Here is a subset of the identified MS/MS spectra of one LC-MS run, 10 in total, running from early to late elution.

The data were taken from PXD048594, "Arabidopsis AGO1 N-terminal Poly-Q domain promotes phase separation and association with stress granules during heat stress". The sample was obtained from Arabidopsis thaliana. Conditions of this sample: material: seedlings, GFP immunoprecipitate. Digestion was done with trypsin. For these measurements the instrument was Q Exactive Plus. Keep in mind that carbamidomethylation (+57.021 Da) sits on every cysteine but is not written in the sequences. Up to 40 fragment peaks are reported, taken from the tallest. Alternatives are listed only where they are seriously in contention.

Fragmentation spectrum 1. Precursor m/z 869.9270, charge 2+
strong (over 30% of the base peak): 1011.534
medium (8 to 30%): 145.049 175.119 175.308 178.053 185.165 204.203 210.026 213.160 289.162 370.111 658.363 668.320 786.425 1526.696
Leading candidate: VLGNDNDPQQQQINR, probability 90%
Intensity explained: 69%; Bond coverage: 6 of 14; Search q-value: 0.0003; Residues whose order the peaks leave open: V1-L2, G3-D7, P8-Q9, Q11-I13
Peak labels:
175.119,y1
185.165,a2
213.160,b2
289.162,y2
658.363,y5
786.425,y6
1011.534,y8
1526.696,y13

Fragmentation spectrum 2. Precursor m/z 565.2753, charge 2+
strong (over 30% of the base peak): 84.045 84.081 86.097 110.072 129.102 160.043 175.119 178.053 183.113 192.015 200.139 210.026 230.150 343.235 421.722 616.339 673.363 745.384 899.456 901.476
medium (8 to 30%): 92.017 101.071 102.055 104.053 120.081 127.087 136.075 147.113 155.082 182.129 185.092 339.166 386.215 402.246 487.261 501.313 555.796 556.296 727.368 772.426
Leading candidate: ETGPEDVNIR, probability 99%
Intensity explained: 28%; Bond coverage: 7 of 9; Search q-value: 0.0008; Residues whose order the peaks leave open: E1-T2, N8-I9
Peak labels:
84.045,imm. E-H2O
86.097,imm. L/I
102.055,a1
175.119,y1
402.246,y3
421.722,y7 2+
501.313,y4
616.339,y5
727.368,y6-H2O
745.384,y6
899.456,y8

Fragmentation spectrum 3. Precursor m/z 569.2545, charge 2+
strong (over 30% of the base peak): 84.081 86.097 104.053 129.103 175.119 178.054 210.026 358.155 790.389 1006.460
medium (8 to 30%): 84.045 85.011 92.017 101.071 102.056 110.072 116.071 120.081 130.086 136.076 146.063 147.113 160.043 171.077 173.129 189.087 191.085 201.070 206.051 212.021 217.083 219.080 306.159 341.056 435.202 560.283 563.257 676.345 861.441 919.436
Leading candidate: MSENIQEMR, probability 99%
Intensity explained: 41%; Bond coverage: 8 of 8; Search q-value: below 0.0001; Residues whose order the peaks leave open: none
Peak labels:
84.045,imm. E-H2O
86.097,imm. L/I
101.071,imm. Q
102.056,imm. E
104.053,imm. M
175.119,y1
191.085,a2
201.070,b2-H2O
219.080,b2
306.159,y2
435.202,y3
563.257,y4
676.345,y5
790.389,y6
919.436,y7
1006.460,y8

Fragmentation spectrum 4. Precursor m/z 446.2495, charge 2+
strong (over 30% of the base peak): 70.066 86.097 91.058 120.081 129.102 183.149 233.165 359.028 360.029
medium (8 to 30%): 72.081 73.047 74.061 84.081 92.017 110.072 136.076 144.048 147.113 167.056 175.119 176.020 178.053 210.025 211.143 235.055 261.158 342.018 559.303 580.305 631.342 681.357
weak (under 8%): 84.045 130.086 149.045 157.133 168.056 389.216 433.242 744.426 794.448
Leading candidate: FLIENGAK, probability 98%
Intensity explained: 37%; Bond coverage: 4 of 7; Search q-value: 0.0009; Residues whose order the peaks leave open: I3-E4, N5-A7
Peak labels:
84.045,imm. E-H2O
84.081,imm. K-NH3
86.097,imm. L/I
120.081,imm. F
129.102,y1-H2O
130.086,y1-NH3
147.113,y1
233.165,a2
261.158,b2
389.216,y4
631.342,y6
744.426,y7

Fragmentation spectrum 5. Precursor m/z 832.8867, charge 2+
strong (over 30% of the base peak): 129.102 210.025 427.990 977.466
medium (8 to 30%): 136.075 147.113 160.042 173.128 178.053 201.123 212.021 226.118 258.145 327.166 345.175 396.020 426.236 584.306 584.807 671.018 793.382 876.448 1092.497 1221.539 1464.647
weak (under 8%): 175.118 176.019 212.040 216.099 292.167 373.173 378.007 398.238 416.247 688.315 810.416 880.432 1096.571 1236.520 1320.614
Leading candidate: SLGSVEDPSPSAYAER, probability 90%
Intensity explained: 43%; Bond coverage: 8 of 15; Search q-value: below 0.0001; Residues whose order the peaks leave open: S1-L2, P8-S9, P10-E15
Peak labels:
136.075,imm. Y
173.128,a2
175.118,y1
201.123,b2
258.145,b3
327.166,b4-H2O
345.175,b4
373.173,int. GSVE
426.236,b5-H2O
688.315,b7
793.382,y7
977.466,y9
1092.497,y10
1221.539,y11
1320.614,y12
1464.647,y14

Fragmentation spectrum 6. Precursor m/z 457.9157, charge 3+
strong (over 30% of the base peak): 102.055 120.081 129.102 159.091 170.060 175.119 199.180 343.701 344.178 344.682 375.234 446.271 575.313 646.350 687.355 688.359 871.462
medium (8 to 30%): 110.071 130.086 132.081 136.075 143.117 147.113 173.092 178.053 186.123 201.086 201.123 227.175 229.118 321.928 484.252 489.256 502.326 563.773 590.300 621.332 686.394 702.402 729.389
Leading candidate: WSKVPGAAEASIR, probability 99%
Intensity explained: 30%; Bond coverage: 6 of 12; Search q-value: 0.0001; Residues whose order the peaks leave open: W1-V4, P5-A7, S11-I12
Peak labels:
102.055,imm. E
159.091,imm. W
175.119,y1
375.234,y3
446.271,y4
484.252,b4-NH3
575.313,y5
646.350,y6
871.462,y9

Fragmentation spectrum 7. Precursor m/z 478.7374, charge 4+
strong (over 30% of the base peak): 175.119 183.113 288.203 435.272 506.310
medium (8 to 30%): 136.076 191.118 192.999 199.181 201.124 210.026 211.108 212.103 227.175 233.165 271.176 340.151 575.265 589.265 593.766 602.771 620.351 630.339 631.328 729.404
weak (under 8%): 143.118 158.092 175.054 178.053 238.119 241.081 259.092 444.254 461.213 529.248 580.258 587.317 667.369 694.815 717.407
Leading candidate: EVEECKKEYPNAFIR, probability 90%
Intensity explained: 58%; Bond coverage: 6 of 14; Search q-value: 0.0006; Residues whose order the peaks leave open: E1-Y9
Peak labels:
136.076,imm. Y
158.092,y1-NH3
175.119,y1
201.124,a2
211.108,b2-H2O
212.103,int. PN
241.081,int. EE-H2O
259.092,int. EE
271.176,y2-NH3
288.203,y2
340.151,b3-H2O
435.272,y3
506.310,y4
589.265,b9-H2O 2+
620.351,y5
694.815,b11-H2O 2+
717.407,y6

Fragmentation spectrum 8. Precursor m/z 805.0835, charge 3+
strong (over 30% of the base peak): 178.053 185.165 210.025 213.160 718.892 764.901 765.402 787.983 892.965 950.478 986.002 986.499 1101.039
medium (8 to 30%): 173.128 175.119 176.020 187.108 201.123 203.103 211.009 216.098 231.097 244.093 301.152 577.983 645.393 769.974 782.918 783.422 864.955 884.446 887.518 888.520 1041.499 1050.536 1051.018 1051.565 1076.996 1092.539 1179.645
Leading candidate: LVTEADGYQPHLIAPEQGYRR, probability 90%
Intensity explained: 45%; Bond coverage: 7 of 20; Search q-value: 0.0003; Residues whose order the peaks leave open: L1-V2, T3-E4, G7-Y8, P10-R20
Peak labels:
175.119,y1
185.165,a2
213.160,b2
244.093,int. ADG
718.892,y12 2+
782.918,y13 2+
783.422,y13 2+ M+1
884.446,y15-NH3 2+
892.965,y15 2+
950.478,y16 2+
986.002,y17 2+
986.499,y17 2+ M+1
1041.499,y18-H2O 2+
1092.539,y19-NH3 2+
1101.039,y19 2+

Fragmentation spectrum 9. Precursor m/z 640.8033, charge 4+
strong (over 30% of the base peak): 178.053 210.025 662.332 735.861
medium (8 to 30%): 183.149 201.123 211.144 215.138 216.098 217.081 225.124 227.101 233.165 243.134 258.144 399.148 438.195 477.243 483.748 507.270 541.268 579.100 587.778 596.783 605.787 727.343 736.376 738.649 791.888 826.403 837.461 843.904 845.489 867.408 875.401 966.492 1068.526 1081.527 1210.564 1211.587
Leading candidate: FKSNPEGDSQFLEDETTKNFAR, probability 90%
Intensity explained: 41%; Bond coverage: 9 of 21; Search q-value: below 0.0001; Residues whose order the peaks leave open: F1-N4, P5-D8, S9-Q10, T16-K18, N19-R22
Peak labels:
399.148,int. PEGD
438.195,b8 2+
477.243,b4
483.748,y8 2+
507.270,y4
541.268,y9 2+
596.783,y10-H2O 2+
605.787,y10 2+
662.332,y11 2+
727.343,y12-NH3 2+
735.861,y12 2+
837.461,y7
875.401,b8
966.492,y8
1081.527,y9
1210.564,y10

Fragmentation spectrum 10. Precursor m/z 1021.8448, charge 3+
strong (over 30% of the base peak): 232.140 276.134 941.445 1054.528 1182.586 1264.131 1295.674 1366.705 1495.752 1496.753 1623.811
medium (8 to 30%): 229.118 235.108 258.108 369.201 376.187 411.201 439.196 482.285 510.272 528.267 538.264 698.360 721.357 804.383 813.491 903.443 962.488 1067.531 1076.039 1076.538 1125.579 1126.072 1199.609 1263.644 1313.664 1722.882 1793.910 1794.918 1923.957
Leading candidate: GFAYVEFVEVEAVQEALQLNESELHGR, probability 99%
Intensity explained: 78%; Bond coverage: 18 of 26; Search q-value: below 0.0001; Residues whose order the peaks leave open: G1-A3, E6-F7, E9-E11, N20-E21, S22-E23, G26-R27
Peak labels:
229.118,int. VE
232.140,y2
235.108,int. AY
258.108,int. QE
276.134,b3
369.201,y3
376.187,int. VEF
411.201,a4
439.196,b4
482.285,y4
510.272,a5
538.264,b5
698.360,y6
941.445,y8
1054.528,y9
1067.531,y19-NH3 2+
1076.039,y19 2+
1076.538,y19 2+ M+1
1125.579,y20 2+
1126.072,y20 2+ M+1
1182.586,y10
1295.674,y11
1366.705,y12
1495.752,y13
1496.753,y13 M+1
1623.811,y14
1722.882,y15
1793.910,y16
1794.918,y16 M+1